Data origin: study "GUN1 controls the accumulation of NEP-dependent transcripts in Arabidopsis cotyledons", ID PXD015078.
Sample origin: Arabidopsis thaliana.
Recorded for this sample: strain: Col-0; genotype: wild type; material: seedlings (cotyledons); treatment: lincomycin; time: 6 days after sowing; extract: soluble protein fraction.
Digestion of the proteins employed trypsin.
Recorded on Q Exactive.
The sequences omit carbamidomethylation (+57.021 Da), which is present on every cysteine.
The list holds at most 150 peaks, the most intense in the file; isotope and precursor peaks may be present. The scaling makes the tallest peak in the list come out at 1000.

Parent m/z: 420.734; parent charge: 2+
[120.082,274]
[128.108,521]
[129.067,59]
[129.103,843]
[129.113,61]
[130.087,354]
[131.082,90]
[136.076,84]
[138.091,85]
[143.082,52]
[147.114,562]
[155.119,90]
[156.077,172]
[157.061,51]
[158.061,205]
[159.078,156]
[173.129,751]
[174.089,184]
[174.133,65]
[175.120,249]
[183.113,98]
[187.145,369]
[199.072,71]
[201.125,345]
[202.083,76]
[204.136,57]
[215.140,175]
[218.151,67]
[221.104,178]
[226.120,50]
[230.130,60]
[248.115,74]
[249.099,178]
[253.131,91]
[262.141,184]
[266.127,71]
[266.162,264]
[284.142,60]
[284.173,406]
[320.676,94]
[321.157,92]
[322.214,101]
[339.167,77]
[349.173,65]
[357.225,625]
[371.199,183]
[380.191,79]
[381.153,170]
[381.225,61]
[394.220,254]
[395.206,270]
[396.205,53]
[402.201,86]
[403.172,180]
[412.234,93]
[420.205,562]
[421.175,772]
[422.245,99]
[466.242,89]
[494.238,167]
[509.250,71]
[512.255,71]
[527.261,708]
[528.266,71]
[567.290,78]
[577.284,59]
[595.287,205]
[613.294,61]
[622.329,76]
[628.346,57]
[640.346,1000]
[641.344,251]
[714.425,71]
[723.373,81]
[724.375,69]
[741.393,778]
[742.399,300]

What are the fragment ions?
640.346 [y5], 129.103 [y1-H2O], 741.393 [y6], 173.129 [a2], 527.261 [y4], 147.114 [y1], 284.173 [y2], 187.145 [int TL-CO], 130.087 [y1-NH3], 201.125 [b2], 742.399 [y6 isotope], 395.206 [y3-NH3], 266.162 [y2-H2O], 394.220 [y3-H2O], 641.344 [y5 isotope], 371.199 [y6++], 215.140 [int TL], 381.153 [int DQH], 494.238 [int LDQH], 183.113 [b2-H2O], 320.676 [y5++], 412.234 [y3], 339.167 [b6-NH3++], 622.329 [y5-H2O], 509.250 [y4-H2O], 266.127 [int QH], 528.266 [y4 isotope], 174.133 [a2 isotope]

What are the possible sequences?
VTLDQHK (confidence 99%)